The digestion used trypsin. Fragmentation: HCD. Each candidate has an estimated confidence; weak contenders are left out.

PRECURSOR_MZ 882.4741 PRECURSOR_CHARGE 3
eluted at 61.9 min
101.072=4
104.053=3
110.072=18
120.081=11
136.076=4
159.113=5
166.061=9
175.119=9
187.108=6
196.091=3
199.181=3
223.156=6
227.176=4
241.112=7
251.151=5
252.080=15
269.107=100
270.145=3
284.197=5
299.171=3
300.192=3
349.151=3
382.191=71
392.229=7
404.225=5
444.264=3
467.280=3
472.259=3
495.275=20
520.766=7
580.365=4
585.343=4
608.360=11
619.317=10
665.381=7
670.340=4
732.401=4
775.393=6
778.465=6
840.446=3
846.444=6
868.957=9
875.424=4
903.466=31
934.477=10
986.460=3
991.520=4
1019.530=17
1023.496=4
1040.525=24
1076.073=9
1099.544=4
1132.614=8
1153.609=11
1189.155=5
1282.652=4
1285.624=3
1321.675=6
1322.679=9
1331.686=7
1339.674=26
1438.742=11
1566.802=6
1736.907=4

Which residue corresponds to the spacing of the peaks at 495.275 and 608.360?
The gap is 113.085, which matches leucine or isoleucine (L/I), residue mass 113.084.

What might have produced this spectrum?
MHILLGLMGLQVGELHGNLSQTQR
P(correct): 99%
Also possible: none found

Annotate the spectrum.
101.072 [immonium Q]; 104.053 [immonium M]; 110.072 [immonium H]; 175.119 [y1]; 199.181 [internal-IL-28]; 223.156 [internal-HI-28]; 227.176 [internal-IL]; 241.112 [a2]; 251.151 [internal-HI]; 269.107 [b2]; 284.197 [internal-LLG]; 299.171 [internal-GLQ]; 382.191 [b3]; 404.225 [y3]; 467.280 [a4]; 495.275 [b4]; 520.766 [y9^2]; 580.365 [a5]; 608.360 [b5]; 619.317 [y5]; 665.381 [b6]; 670.340 [y12^2]; 732.401 [y6]; 775.393 [y14-17^2]; 778.465 [b7]; 840.446 [y15^2]; 846.444 [y7]; 868.957 [y16^2]; 903.466 [y8]; 934.477 [y17^2]; 1019.530 [y19^2]; 1023.496 [y9-17]; 1040.525 [y9]; 1076.073 [y20^2]; 1132.614 [y21^2]; 1153.609 [y10]; 1189.155 [y22^2]; 1282.652 [y11]; 1339.674 [y12]; 1438.742 [y13]; 1566.802 [y14]; 1736.907 [y16]

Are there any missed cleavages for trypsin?
Missed sites: 0.

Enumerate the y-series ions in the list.
y1, y3, y5, y6, y7, y8, y9, y10, y11, y12, y13, y14, y15, y16, y17, y19, y20, y21 and y22.

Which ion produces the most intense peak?
The identity of the m/z 269.107 peak is b2: the first 2 residues (MH), charge 1+.